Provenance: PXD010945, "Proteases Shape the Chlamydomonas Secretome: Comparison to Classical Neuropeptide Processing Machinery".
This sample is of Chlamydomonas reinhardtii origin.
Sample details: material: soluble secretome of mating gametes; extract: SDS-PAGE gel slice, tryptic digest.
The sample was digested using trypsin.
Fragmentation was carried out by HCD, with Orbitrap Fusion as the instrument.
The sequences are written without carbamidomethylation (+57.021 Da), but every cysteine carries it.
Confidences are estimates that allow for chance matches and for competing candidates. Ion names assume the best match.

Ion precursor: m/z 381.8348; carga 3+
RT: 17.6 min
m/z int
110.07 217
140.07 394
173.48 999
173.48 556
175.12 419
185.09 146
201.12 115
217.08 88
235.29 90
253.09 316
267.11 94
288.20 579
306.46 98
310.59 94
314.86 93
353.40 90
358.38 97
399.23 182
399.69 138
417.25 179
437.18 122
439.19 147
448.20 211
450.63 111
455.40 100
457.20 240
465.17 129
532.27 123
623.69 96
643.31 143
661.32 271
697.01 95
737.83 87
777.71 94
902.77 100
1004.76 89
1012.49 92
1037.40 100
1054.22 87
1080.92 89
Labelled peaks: y1 at 175.12, y2 at 288.20, y3 at 417.25, y4 at 532.27, y5 at 661.32, y6++ at 399.69, y7++ at 457.20, y3-H2O at 399.23, y5-H2O at 643.31, y7-H2O++ at 448.20, b4-H2O at 465.17, immonium H at 110.07
Interpretation: ETDHEDELR
Est. probability: 0.99
Close rivals: n/a
Formula: C45H70N14O21 | Monoisotopic mass: 1142.4840 Da | Error: -1.2 ppm | Matched intensity: 38% | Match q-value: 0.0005